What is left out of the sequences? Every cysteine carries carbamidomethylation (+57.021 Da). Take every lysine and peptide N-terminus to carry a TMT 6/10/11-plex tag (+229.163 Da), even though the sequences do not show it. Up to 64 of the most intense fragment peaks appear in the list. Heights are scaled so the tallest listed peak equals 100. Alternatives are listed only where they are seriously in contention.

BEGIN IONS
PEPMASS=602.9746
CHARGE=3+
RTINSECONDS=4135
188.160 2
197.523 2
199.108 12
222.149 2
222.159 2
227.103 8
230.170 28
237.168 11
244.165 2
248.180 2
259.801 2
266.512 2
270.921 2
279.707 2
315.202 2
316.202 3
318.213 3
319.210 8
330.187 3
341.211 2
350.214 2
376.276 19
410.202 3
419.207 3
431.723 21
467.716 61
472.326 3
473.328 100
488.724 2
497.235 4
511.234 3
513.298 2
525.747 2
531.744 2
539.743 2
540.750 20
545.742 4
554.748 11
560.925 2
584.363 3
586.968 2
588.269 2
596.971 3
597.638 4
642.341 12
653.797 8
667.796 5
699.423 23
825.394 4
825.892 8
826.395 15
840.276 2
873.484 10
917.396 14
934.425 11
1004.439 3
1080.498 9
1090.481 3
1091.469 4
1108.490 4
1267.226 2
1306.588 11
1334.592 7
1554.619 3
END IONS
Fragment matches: y1 376.276, y2 473.328, y2(2+) 237.168, y4 699.423, y4(2+) 350.214, y6 873.484, b2(2+) 222.149, b4(2+) 330.187, b5(2+) 410.202, b6 934.425, b6(2+) 467.716, b7(2+) 511.234, b8 1108.490, b8(2+) 554.748, b10 1334.592, b10(2+) 667.796, y3-H2O 584.363, y4-H2O(2+) 341.211, b3-NH3 513.298, b4-NH3 642.341, b6-NH3 917.396, b7-NH3 1004.439, b8-H2O 1090.481, b8-NH3 1091.469, b8-H2O(2+) 545.742, a8 1080.498, a10 1306.588, prec-H2O(3+) 596.971, PE-CO internal 199.108, PE internal 227.103, whole tag 230.170
Putative peptide: GRSECDSSPEPK, 99%
Modified residues: only the fixed ones
Error: +2.0 ppm
Explained intensity: 73%
Backbone bonds with an ion: 8 of 11
Protein match: Serine/arginine repetitive matrix protein 2 (SRRM2, Q9UQ35)
Location: 1476-1487
Species: Homo sapiens
Precursor neutral mass: 1805.902 Da
Residues whose order the peaks leave open: G1-R2, S3-E4, P9-E10

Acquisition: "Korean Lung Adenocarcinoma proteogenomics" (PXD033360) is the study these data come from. This sample is of Homo sapiens origin. Sample conditions: material: lung tissue; clinical group: never-smoker lung adenocarcinoma without EGFR or ALK alteration; extract: tryptic peptides, high-pH reversed-phase fraction, global proteome; fraction: 10. Digestion was done with trypsin. Instrument and fragmentation method: Q Exactive, HCD.